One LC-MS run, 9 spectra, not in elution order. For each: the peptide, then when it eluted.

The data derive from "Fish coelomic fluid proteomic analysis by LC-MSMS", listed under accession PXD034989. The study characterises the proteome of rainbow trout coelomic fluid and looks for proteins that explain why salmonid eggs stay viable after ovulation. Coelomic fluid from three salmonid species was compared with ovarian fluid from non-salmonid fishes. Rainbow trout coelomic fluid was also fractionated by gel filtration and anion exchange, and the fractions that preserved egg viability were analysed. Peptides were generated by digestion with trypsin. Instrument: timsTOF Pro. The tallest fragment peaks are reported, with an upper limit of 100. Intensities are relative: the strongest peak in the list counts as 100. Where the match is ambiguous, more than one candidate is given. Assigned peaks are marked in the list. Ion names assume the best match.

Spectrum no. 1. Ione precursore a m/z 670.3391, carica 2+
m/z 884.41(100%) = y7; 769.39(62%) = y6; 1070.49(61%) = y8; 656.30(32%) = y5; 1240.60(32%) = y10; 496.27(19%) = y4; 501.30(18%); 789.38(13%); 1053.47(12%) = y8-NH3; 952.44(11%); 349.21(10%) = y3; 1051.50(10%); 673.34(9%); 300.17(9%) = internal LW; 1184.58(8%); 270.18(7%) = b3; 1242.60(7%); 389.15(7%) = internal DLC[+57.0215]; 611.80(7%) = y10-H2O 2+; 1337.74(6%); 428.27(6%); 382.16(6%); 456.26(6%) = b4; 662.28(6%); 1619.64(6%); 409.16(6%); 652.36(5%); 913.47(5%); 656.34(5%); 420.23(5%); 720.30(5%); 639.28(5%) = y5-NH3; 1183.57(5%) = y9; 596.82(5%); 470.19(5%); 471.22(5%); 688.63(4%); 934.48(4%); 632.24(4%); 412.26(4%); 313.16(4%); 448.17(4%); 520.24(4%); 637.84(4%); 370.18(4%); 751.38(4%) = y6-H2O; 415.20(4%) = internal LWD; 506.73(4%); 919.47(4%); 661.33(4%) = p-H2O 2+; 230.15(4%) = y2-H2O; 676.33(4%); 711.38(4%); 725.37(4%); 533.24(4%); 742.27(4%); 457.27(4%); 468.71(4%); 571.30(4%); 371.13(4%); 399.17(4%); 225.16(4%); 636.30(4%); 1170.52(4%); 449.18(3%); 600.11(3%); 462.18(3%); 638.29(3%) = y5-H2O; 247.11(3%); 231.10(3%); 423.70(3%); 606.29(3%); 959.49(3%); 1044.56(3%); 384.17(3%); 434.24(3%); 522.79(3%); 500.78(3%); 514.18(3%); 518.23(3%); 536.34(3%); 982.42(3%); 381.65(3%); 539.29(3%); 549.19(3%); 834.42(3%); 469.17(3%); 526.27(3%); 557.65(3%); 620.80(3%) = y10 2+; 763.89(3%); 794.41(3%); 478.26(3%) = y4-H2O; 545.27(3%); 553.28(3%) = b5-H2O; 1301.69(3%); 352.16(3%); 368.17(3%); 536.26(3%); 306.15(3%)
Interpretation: VGLWDLC[+57.0215]FTTK
Estimated probability: 99%
Alternatives: n/a
Elution time: 80.3 minutes

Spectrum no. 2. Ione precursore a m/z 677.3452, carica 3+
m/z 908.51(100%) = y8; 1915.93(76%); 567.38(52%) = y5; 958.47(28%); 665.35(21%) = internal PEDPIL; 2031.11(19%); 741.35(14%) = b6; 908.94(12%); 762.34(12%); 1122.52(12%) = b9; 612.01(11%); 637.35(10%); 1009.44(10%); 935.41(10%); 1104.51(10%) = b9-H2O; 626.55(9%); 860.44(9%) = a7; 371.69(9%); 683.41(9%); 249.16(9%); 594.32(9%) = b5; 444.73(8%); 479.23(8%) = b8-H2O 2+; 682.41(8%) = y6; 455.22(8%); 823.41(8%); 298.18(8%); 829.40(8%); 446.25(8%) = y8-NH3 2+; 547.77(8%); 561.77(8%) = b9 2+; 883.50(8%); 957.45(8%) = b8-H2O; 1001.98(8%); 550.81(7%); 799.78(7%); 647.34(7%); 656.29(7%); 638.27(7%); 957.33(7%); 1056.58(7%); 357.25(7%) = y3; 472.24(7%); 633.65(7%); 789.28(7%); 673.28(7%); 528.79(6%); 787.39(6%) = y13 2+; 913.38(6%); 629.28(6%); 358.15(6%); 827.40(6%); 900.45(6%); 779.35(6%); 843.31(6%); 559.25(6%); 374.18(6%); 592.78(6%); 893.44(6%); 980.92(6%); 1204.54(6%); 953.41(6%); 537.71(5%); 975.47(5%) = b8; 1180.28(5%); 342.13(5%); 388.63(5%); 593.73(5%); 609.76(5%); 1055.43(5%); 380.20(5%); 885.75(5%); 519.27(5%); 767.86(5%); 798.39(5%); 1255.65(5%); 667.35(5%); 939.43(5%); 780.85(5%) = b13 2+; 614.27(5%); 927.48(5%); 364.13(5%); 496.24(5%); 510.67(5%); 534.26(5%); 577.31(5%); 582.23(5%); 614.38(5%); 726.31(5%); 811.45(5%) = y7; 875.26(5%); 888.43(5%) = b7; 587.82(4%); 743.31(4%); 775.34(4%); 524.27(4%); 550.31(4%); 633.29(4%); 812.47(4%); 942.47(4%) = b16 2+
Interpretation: ITEIHM[+15.9949]FSFPEDPILPK
Estimated probability: 99%
Alternatives: n/a
Elution time: 76.5 minutes

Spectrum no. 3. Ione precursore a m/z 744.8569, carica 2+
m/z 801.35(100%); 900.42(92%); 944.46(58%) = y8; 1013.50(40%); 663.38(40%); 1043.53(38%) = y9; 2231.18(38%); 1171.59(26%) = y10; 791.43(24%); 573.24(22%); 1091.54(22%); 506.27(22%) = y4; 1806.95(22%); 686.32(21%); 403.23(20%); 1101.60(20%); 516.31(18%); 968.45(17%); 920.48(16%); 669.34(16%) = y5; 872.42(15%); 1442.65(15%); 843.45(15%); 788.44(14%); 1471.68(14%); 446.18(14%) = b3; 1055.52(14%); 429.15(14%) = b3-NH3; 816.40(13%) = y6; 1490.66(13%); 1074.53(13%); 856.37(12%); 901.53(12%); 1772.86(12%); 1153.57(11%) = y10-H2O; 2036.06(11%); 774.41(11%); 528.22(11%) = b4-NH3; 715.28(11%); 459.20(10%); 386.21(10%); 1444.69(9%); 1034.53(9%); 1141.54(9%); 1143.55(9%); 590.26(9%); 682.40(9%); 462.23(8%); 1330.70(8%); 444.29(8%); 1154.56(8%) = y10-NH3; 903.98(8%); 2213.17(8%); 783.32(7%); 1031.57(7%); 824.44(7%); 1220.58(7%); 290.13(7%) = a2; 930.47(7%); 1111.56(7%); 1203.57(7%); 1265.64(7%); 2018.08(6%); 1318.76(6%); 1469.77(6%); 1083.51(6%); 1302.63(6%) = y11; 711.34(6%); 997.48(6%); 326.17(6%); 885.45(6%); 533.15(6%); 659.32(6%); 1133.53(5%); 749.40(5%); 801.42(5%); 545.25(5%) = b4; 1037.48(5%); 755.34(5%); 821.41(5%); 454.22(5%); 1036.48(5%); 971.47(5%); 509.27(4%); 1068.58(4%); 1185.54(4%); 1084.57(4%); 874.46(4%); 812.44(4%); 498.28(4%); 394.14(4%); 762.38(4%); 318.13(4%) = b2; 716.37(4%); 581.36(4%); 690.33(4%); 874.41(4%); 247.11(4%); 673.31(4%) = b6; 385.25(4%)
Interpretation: WMQVGAFYPFSR
Estimated probability: 99%
Alternatives: n/a
Elution time: 81.1 minutes

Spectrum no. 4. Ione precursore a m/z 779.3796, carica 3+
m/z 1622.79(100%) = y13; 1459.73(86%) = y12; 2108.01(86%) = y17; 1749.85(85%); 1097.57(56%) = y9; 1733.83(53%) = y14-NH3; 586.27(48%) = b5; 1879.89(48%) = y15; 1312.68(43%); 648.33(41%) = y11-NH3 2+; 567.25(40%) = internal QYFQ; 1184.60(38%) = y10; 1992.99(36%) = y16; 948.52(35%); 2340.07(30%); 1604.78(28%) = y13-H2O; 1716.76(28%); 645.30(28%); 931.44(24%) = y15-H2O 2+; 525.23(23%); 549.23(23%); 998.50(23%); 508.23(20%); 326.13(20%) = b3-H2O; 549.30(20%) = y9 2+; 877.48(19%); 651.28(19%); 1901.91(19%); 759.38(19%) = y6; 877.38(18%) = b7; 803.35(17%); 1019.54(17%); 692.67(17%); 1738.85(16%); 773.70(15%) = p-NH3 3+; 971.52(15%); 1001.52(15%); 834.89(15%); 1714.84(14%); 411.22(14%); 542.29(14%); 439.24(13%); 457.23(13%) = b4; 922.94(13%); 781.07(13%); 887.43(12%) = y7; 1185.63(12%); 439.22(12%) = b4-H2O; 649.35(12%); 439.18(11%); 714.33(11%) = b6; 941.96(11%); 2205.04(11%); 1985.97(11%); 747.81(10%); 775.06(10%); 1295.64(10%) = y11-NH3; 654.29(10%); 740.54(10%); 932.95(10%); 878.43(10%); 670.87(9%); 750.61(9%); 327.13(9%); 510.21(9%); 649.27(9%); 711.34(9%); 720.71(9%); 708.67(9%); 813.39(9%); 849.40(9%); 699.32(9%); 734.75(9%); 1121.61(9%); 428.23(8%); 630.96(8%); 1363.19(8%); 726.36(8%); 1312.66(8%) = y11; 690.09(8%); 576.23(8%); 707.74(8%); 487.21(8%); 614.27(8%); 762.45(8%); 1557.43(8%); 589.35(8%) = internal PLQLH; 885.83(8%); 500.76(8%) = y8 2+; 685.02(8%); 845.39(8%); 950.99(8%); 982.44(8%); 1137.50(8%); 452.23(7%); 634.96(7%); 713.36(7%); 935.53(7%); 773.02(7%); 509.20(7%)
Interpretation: EVDLEQYFQSPLQLHC[+57.0215]TTK
Estimated probability: 99%
Alternatives: n/a
Elution time: 78.5 minutes

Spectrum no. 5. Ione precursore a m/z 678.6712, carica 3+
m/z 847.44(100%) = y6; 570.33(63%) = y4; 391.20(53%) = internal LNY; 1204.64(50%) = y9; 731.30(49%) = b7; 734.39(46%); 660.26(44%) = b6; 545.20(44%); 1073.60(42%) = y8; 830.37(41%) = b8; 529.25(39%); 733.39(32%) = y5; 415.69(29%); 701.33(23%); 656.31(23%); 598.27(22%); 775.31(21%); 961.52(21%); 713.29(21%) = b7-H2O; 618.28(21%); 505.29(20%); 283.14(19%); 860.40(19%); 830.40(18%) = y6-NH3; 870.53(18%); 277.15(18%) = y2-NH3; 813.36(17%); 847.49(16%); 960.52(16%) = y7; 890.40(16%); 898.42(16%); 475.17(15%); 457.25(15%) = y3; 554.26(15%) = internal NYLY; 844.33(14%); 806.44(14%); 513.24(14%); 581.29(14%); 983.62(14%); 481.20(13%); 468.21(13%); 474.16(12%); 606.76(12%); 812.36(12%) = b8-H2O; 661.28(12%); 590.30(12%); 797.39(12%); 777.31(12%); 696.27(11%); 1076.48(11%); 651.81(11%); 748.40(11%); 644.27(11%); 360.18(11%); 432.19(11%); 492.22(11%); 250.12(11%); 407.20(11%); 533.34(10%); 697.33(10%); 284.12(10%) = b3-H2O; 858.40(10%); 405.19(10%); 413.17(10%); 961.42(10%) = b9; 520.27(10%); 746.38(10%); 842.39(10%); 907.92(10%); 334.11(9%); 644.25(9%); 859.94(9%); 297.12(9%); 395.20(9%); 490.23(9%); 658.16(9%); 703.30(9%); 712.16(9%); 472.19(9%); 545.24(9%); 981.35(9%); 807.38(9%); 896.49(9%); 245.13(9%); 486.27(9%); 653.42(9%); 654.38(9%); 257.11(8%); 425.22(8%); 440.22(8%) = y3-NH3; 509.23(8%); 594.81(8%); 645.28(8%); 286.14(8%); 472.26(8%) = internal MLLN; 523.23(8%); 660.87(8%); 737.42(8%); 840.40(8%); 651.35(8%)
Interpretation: SVDPNM[+15.9949]AVMLLNYLYFK
Estimated probability: 99%
Alternatives: n/a
Elution time: 96.4 minutes

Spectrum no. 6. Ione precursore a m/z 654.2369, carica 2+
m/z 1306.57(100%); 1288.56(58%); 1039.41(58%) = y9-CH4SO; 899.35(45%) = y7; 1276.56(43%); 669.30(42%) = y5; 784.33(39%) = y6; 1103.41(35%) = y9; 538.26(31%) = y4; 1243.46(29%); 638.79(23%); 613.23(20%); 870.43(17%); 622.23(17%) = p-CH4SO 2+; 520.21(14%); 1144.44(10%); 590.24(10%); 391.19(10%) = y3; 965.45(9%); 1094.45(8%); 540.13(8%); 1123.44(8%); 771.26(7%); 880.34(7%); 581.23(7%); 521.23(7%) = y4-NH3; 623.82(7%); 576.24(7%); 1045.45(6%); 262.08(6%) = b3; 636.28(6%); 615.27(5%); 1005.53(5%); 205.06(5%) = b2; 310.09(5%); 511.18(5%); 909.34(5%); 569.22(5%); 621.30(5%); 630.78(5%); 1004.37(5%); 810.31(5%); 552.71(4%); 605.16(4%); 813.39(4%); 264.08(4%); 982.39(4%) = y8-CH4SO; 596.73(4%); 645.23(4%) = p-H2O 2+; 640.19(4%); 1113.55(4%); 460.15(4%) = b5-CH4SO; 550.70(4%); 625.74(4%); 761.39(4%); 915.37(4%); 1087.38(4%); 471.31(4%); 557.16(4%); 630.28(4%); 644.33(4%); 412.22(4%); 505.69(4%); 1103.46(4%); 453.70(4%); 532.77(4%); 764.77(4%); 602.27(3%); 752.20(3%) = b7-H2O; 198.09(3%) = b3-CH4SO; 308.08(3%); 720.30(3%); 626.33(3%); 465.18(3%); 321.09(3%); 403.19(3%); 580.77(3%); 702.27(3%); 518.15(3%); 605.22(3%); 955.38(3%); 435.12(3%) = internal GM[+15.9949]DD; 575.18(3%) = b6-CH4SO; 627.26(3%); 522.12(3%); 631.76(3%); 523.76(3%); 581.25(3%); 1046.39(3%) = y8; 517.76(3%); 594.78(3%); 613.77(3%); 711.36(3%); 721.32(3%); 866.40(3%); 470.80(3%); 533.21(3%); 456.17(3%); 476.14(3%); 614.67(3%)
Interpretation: GM[+15.9949]GM[+15.9949]DDMFTDR
Estimated probability: 99%
Alternatives: n/a
Elution time: 27.4 minutes

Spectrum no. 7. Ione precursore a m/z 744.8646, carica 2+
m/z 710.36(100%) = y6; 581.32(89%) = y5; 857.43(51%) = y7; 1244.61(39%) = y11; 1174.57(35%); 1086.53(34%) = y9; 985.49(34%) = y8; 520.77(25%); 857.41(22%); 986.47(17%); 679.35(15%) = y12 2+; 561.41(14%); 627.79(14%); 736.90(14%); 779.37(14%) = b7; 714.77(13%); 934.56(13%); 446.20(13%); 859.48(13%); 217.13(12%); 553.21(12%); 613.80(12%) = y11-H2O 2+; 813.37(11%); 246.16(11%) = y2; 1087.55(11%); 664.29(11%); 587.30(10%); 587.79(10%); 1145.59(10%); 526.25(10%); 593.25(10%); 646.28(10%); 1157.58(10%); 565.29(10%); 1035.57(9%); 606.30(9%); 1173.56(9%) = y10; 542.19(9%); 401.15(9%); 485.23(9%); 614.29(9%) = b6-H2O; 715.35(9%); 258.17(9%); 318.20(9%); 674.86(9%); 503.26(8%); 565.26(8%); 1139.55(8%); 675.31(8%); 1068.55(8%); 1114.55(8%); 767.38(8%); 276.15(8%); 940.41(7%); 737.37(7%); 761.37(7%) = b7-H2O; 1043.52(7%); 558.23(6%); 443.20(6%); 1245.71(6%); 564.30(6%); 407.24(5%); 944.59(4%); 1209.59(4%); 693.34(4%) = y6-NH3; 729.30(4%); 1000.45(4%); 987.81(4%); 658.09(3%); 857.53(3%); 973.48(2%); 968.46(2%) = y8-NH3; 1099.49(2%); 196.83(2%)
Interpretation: MLASTQFEPTHAR
Estimated probability: 99%
Alternatives: n/a
Elution time: 30.3 minutes

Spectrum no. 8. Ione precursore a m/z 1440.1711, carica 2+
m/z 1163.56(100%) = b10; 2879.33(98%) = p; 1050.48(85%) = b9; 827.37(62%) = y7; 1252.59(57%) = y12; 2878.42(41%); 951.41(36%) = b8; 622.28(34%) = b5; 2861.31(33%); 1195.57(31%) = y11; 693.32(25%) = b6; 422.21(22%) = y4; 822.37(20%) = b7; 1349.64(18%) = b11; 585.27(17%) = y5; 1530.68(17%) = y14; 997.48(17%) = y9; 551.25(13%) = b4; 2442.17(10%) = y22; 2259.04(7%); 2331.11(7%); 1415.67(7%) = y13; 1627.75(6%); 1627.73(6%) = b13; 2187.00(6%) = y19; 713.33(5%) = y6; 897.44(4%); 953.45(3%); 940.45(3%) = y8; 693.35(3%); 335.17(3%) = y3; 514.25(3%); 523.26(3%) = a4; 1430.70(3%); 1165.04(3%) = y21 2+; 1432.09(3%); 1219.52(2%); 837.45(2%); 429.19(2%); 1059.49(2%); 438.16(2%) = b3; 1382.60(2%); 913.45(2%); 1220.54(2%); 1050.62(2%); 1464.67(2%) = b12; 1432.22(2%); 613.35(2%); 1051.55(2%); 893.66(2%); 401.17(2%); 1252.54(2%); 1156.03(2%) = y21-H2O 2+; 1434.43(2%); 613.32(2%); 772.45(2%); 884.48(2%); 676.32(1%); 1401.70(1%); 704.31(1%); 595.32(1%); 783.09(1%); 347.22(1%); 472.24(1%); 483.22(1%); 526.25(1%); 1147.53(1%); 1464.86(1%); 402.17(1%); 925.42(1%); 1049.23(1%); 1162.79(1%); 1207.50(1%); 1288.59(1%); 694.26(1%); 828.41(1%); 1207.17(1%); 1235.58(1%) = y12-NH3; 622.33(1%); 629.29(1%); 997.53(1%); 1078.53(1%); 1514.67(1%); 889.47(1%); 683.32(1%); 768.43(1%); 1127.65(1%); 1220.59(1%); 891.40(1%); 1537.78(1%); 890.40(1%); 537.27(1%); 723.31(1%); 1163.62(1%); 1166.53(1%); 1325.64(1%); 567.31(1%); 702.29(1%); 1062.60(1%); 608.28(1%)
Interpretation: [-17.0265]-QYYIAAEEVIWDYGPTGINQYSGMK
Estimated probability: 99%
Alternatives: n/a
Elution time: 98.1 minutes

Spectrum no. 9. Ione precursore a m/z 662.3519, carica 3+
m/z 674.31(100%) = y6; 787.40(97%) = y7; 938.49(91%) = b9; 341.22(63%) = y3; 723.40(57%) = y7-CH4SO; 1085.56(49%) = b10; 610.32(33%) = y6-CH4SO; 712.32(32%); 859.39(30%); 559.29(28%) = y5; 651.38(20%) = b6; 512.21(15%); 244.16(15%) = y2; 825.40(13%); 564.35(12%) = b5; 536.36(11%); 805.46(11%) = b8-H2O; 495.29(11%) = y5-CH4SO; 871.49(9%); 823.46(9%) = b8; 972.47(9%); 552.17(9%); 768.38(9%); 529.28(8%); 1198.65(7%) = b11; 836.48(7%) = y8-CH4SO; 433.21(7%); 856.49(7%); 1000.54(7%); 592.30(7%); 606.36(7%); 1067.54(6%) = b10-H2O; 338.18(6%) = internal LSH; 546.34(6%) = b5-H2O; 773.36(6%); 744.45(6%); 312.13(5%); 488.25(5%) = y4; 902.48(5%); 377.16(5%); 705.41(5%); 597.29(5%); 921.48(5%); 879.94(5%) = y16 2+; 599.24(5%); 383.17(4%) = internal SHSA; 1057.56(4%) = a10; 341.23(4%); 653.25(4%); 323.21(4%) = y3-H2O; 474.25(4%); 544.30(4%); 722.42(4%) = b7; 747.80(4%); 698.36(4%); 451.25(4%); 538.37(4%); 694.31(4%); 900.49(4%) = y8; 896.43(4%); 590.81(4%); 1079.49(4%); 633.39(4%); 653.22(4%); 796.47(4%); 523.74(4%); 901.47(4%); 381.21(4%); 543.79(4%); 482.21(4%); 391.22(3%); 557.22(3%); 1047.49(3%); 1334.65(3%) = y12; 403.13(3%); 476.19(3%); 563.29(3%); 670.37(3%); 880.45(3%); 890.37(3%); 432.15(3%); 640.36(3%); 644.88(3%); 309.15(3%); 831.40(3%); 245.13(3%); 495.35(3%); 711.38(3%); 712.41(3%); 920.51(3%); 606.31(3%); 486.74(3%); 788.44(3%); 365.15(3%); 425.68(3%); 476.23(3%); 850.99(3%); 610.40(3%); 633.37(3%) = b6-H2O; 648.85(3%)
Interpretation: IILSHSATDFLLDAM[+15.9949]PPK
Estimated probability: 99%
Alternatives: n/a
Elution time: 72.0 minutes